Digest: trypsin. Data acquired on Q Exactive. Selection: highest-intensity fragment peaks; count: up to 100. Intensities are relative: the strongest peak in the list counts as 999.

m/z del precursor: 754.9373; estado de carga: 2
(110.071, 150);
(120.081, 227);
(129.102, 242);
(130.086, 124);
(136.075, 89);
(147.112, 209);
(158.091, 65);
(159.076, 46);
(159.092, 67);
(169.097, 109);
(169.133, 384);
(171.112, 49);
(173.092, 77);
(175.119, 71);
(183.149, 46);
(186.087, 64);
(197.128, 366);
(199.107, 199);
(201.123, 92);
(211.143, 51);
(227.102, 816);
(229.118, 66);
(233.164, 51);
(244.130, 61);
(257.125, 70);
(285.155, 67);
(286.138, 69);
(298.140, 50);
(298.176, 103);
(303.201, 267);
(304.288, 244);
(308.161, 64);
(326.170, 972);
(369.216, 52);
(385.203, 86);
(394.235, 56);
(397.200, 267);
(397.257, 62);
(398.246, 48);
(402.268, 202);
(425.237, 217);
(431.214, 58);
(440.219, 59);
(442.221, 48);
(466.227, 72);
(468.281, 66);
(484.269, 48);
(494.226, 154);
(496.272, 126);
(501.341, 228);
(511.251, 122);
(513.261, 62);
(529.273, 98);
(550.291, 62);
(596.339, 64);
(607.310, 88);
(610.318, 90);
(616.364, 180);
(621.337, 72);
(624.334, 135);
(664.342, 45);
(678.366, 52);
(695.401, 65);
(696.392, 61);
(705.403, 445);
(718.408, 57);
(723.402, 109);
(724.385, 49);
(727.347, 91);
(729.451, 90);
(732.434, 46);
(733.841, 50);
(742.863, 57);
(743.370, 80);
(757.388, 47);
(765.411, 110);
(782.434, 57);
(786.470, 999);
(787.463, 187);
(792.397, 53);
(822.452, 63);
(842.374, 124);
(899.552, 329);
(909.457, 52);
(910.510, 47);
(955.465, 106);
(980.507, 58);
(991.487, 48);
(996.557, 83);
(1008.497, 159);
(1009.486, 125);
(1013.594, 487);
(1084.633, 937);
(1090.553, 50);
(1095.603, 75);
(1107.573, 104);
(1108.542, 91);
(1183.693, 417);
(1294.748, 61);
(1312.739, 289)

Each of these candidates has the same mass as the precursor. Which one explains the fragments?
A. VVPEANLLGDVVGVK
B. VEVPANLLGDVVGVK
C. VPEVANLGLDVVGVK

Result: C, VPEVANLGLDVVGVK. Count the b and y ions that match: 14 for A, 15 for B and 19 for C.

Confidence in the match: firm
Assigned peaks:
y1-H2O+ 129.102
y1-NH3+ 130.086
y1+ 147.112
internal AN-CO 158.091
a2+ 169.133
internal VA 171.112
internal AN 186.087
b2+ 197.128
internal PE-CO 199.107
internal EV-CO 201.123
internal PE 227.102
internal EV 229.118
internal VAN 285.155
internal GLD 286.138
a3+ 298.176
y3+ 303.201
b3-H2O+ 308.161
b3+ 326.170
internal GLDV 385.203
y4+ 402.268
b4+ 425.237
a5+ 468.281
b5+ 496.272
y5+ 501.341
internal PEVAN 511.251
b6+ 610.318
y6+ 616.364
internal PEVANL 624.334
y14-H2O++ 696.392
y14++ 705.403
b7+ 723.402
y7+ 729.451
y8+ 786.470
y9+ 899.552
y10+ 1013.594
y11+ 1084.633
y12+ 1183.693
y13+ 1312.739